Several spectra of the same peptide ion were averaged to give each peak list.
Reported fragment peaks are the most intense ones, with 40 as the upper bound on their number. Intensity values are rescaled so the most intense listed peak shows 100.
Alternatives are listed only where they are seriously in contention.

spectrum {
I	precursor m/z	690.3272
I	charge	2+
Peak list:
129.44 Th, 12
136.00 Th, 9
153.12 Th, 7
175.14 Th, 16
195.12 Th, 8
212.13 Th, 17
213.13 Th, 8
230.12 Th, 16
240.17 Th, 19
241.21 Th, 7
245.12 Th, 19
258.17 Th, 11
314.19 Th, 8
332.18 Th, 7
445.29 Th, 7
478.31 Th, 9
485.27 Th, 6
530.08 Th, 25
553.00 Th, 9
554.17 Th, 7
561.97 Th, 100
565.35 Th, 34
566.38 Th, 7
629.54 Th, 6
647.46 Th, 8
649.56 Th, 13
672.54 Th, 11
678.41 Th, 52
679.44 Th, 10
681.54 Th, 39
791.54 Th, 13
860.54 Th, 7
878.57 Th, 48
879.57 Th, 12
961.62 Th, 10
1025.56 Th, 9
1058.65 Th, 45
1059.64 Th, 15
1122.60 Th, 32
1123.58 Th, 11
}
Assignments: 175.14 is y1; 478.31 is y4; 565.35 is y5; 678.41 is y6; 791.54 is y7; 878.57 is y8; 1025.56 is y9; 1122.60 is y10; 561.97 is y10(2+); 258.17 is b2; 860.54 is y8-H2O; 553.00 is y10-H2O(2+); 240.17 is b2-H2O; 485.27 is b4-NH3; 230.12 is a2; 681.54 is precursor-H2O(2+); 566.38 is y5 13C; 679.44 is y6 13C; 879.57 is y8 13C; 1123.58 is y10 13C
Proposed sequence: QEPM[+15.9949]SILSTSDR
ID confidence: 99%
Modified residues: oxidation on M4; Chemical formula: C55H94N16O23S; Share of listed intensity explained: 65%; Order not fixed by the main ion series: Q1-E2, T9-D11

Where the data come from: Sampled organism(s): Zea mays. How were the ions fragmented? By HCD. Fragment tolerance: 0.5 m/z.